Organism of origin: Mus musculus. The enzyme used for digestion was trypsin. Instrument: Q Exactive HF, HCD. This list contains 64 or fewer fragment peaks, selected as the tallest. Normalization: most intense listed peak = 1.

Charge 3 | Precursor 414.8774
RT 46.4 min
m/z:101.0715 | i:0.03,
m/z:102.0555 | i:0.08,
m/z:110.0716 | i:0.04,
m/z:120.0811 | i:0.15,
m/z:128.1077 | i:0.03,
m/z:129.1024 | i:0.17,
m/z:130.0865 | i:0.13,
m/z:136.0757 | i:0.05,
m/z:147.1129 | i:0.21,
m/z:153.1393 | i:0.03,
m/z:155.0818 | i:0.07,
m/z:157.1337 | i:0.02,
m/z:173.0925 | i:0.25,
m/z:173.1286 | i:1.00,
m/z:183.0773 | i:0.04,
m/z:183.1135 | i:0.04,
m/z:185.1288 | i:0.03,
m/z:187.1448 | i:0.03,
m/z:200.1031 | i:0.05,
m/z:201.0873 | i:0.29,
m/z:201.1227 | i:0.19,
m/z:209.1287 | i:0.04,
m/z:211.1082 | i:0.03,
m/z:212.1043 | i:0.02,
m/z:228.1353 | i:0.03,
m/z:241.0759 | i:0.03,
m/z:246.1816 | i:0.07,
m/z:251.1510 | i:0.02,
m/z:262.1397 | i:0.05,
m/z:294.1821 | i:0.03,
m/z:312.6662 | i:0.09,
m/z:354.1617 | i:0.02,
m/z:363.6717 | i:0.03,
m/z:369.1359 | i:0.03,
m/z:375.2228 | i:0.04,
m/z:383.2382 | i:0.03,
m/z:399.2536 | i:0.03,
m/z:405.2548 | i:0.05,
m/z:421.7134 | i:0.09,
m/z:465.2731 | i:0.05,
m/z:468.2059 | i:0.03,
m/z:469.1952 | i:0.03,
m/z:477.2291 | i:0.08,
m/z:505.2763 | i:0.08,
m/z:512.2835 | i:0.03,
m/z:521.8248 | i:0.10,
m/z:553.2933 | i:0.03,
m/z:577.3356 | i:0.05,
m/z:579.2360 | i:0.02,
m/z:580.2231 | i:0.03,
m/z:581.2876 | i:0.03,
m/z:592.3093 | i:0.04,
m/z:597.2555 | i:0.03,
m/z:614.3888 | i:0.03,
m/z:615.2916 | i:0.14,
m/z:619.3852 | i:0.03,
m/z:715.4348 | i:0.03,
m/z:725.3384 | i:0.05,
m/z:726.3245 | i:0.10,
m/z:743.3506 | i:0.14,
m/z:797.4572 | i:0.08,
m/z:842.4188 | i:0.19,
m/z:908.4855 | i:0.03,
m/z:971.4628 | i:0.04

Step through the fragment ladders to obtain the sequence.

The precursor at m/z 414.8774 with charge 3+ has a neutral mass of 1241.610 Da.

From the C-terminus, the y series, with water plus one proton (19.018) as its origin:
y1 147.1129: +128.0951 = K
y2 262.1397: +115.0268 = D
y3 375.2228: +113.0831 = L/I
y4 512.2835: +137.0607 = H
y5 615.2916: +103.0081 = C
y6 743.3506: +128.0590 = Q
y7 842.4188: +99.0682 = V
y8 971.4628: +129.0440 = E
Last y ion to whole peptide (MH+): 271.15 = a stretch of undetermined residues

From these steps alone: {271.15}EVQCHLDK. Any L could be I.

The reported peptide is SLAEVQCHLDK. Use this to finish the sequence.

SLA weighs 271.153, for the gap of 271.15.
The whole peptide comes to 1241.607 Da, against 1241.610 measured.

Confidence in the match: almost certain
Fragment ions: 101.0715 [imm Q], 102.0555 [imm E], 110.0716 [imm H], 129.1024 [y1-H2O], 130.0865 [y1-NH3], 147.1129 [y1], 157.1337 [int LA-CO], 173.0925 [int AE-CO], 173.1286 [a2], 183.0773 [int AE-H2O], 183.1135 [b2-H2O], 185.1288 [int LA], 201.0873 [int AE], 201.1227 [b2], 228.1353 [int VQ], 241.0759 [int CH], 251.1510 [int HL], 262.1397 [y2], 354.1617 [int CHL], 369.1359 [int QCH], 375.2228 [y3], 421.7134 [y7++], 468.2059 [int VQCH], 477.2291 [y8-H2O++], 512.2835 [y4], 615.2916 [y5], 725.3384 [y6-H2O], 726.3245 [y6-NH3], 743.3506 [y6], 842.4188 [y7], 971.4628 [y8]